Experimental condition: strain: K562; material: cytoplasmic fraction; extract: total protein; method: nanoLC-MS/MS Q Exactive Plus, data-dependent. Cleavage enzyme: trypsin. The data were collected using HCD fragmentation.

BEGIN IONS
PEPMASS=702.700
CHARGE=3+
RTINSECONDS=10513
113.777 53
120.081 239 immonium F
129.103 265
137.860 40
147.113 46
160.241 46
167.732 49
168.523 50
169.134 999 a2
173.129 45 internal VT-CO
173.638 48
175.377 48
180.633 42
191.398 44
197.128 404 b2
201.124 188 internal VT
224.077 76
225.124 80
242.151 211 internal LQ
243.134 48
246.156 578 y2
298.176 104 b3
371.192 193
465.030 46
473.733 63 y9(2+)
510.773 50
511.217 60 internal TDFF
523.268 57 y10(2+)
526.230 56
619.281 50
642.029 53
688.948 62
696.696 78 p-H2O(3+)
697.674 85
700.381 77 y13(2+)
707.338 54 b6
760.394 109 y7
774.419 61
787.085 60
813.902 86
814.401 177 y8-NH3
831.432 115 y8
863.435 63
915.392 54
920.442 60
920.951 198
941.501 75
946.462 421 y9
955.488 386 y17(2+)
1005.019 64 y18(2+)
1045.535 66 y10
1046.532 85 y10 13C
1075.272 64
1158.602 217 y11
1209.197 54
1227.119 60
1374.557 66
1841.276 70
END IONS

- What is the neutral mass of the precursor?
  Result 2105.078 Da; calc: (m/z − 1.00728) × 3.

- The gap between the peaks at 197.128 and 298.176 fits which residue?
  It works out to 101.048, which fits threonine (T) (residue mass 101.048).

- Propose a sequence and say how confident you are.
  1) PVTDFFLQLVDAGKVDDAR (confidence 0.99)

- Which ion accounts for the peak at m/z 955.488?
  The ion observed at m/z 955.488 is y17(2+). It represents the last 17 residues (TDFFLQLVDAGKVDDAR), charge 2+.

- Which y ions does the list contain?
  y2, y7, y8, y9, y10, y11, y13, y17 and y18.

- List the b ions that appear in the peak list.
  b2, b3 and b6.

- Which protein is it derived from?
  Leucine-rich PPR motif-containing protein, mitochondrial (LRPPRC, P42704), residues 1253 to 1271.